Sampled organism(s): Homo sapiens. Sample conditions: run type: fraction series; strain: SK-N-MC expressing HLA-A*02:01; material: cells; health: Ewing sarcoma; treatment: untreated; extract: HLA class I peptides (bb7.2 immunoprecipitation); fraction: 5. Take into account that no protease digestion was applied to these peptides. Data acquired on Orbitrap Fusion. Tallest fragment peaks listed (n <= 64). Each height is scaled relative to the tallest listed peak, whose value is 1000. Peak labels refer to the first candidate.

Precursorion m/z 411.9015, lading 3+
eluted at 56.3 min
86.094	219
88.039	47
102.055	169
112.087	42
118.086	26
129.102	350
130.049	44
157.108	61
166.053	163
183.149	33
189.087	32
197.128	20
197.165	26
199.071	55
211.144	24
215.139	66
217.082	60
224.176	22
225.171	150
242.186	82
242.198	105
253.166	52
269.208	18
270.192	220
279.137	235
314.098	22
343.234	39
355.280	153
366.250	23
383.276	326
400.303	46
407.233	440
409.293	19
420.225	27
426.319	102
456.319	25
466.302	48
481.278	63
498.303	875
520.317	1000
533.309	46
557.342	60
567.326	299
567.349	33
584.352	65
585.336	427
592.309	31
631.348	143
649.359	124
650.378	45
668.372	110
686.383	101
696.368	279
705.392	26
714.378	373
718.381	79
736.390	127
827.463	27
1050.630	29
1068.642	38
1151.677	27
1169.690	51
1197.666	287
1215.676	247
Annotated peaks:
m/z 166.05: y1
m/z 279.14: y2
m/z 407.23: y3
m/z 520.32: y4
m/z 649.36: y5
m/z 736.39: y6
m/z 270.19: b2
m/z 383.28: b3
m/z 498.30: b4
m/z 585.34: b5
m/z 714.38: b6
m/z 827.46: b7
m/z 1068.64: b9
m/z 215.14: y2-CH4SO
m/z 343.23: y3-CH4SO
m/z 456.32: y4-CH4SO
m/z 631.35: y5-H2O
m/z 718.38: y6-H2O
m/z 253.17: b2-NH3
m/z 366.25: b3-NH3
m/z 481.28: b4-NH3
m/z 567.33: b5-H2O
m/z 696.37: b6-H2O
m/z 1050.63: b9-H2O
m/z 242.20: a2
m/z 355.28: a3
m/z 557.34: a5
m/z 686.38: a6
m/z 189.09: int SE-CO
m/z 199.07: int SE-H2O
m/z 217.08: int SE
m/z 242.19: int IK
m/z 88.04: immonium D
m/z 102.06: immonium E
m/z 112.09: immonium R-NH3
Proposed sequence: RLLDSEIKIM[+15.9949] 99%
Modified residues: oxidation on M10
Precursor error: +2.3 ppm
Share of listed intensity explained: 74%
Cleavages seen: 8 of 9
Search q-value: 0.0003
Taxon: Homo sapiens
Observed mass: 1232.683 Da
Order taken from the database: R1-L2